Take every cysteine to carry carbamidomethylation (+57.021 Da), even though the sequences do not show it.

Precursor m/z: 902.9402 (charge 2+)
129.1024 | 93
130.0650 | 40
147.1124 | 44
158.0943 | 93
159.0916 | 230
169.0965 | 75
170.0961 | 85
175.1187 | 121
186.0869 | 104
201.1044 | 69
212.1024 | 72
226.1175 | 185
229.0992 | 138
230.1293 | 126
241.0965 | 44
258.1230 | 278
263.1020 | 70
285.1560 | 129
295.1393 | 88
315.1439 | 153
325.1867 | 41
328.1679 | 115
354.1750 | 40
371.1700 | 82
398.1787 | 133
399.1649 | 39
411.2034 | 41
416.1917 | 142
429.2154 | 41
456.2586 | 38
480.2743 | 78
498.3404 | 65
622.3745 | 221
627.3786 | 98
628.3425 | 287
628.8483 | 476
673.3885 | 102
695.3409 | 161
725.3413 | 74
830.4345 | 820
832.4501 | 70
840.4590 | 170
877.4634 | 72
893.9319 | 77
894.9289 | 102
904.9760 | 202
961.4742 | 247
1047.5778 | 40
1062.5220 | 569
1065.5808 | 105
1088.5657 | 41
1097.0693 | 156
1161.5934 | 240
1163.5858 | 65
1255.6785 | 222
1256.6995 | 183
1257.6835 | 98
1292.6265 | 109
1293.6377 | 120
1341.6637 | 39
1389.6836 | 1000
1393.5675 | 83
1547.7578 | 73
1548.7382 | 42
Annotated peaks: 175.12 y1, 830.43 y8, 961.47 y9, 1062.52 y10, 1161.59 y11, 1292.63 y12, 1389.68 y13, 695.34 y13++, 1547.76 y15, 258.12 b2, 315.14 b3, 416.19 b4, 158.09 y1-NH3, 398.18 b4-H2O, 725.34 b7-H2O, 230.13 a2, 893.93 parent-H2O++, 201.10 int. PM-CO, 229.10 int. PM, 328.17 int. PMV, 429.22 int. TPMV, 159.09 imm(W), 1293.64 y12 isotope
Rank 1: WAGTPMVTMPGETLASR (confidence 0.99)
Formula: C78H125N21O24S2 | Theoretical neutral mass: 1803.8648 Da | Precursor error: +0.6 ppm | Matched intensity: 54% | Protein: UDP-N-acetylglucosamine--peptide N-acetylglucosaminyltransferase 110 kDa subunit (OGT, O15294) | Protein positions: 938-954 | Neutral mass: 1803.866 Da

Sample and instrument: Species of origin: Homo sapiens. Sample details: strain: K562; treatment: none (nuclear proteome); extract: nuclear extract, FASP digest; method: label-free, SAX fractionation; fraction: SAX pH 11. Spectra were acquired by HCD fragmentation.